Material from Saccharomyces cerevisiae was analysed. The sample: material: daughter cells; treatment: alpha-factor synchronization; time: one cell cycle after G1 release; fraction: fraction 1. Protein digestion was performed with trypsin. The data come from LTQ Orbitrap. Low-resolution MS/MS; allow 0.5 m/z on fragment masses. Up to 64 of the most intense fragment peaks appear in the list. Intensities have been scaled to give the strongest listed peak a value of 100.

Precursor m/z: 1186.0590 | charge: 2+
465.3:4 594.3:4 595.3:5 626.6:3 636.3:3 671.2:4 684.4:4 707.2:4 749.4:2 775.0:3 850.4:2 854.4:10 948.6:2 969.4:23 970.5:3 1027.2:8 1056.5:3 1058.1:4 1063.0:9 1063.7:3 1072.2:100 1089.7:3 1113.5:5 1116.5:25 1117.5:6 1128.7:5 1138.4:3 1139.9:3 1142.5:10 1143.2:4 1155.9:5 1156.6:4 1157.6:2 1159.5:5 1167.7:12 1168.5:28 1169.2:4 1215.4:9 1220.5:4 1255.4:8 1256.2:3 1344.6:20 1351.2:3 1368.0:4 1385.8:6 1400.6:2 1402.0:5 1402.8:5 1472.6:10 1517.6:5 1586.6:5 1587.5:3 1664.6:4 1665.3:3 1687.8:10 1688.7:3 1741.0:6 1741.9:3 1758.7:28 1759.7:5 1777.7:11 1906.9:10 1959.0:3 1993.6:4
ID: DLPSSIATNQEVFDFLESC(cam)AK, 99%
Modifications: carbamidomethylation on C19; Molecular formula: C103H159N25O37S; Calculated monoisotopic mass: 2370.1049 Da; Error: -0.6 ppm; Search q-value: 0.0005; Protein's organism: Saccharomyces cerevisiae; Measured neutral mass: 2370.103 Da
Peaks accounted for: 465.3 (y4); 594.3 (y5); 707.2 (y6); 854.4 (y7); 969.4 (y8); 1116.5 (y9); 1215.4 (y10); 1344.6 (y11); 1472.6 (y12); 1586.6 (y13); 1687.8 (y14); 1758.7 (y15); 1959.0 (y17); 1072.2 (y19(2+)); 684.4 (b7); 1027.2 (b10); 1156.6 (b11); 1255.4 (b12); 1517.6 (b14); 1664.6 (b15); 1777.7 (b16); 1906.9 (b17); 1063.0 (y19-18(2+)); 595.3 (b6-18); 1138.4 (b11-18); 1385.8 (b13-17); 970.5 (y8 isotope); 1117.5 (y9 isotope); 1157.6 (b11 isotope); 1256.2 (b12 isotope); 1587.5 (y13 isotope); 1688.7 (y14 isotope)